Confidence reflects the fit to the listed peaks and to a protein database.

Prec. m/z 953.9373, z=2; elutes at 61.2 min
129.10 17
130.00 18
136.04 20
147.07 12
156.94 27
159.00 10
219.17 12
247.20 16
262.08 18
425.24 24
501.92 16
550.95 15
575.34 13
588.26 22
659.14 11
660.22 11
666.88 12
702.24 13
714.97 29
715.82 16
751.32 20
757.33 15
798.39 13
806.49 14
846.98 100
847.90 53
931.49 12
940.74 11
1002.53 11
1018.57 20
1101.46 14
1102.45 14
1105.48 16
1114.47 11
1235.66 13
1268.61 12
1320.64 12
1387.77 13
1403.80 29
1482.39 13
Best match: VDMRDGQEAVFAYYDK (99%)
Molecular formula: C84H123N21O28S | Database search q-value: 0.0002 | Source protein: Tenascin-R (Tnr, Q8BYI9) | Residues: 1228-1243 | Taxon: Mus musculus | Neutral mass: 1905.860 Da | Residues whose order the peaks leave open: V1-D2, M3-Q7
What each peak is: 129.10 is y(1)-H2O+, 130.00 is y(1)-NH3+, 136.04 is imm(Y), 147.07 is y(1)+, 262.08 is y(2)+, 425.24 is y(3)+, 501.92 is b(9)++ or b(4)+, 588.26 is y(4)+, 659.14 is y(5)+, 660.22 is b(12)++, 806.49 is y(6)+, 846.98 is y(14)++, 931.49 is b(8)+, 1002.53 is b(9)+, 1101.46 is b(10)+, 1105.48 is y(9)+, 1482.39 is b(13)+

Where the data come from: In terms of species, the sample is from Mus musculus. Experimental condition: strain: Swiss; material: brain synaptic membrane fraction; time: postnatal day 15. Proteins were digested with trypsin. Fragment spectra were generated by HCD and measured on Orbitrap Fusion. Fragment masses are of low resolution, good to about 0.5 m/z.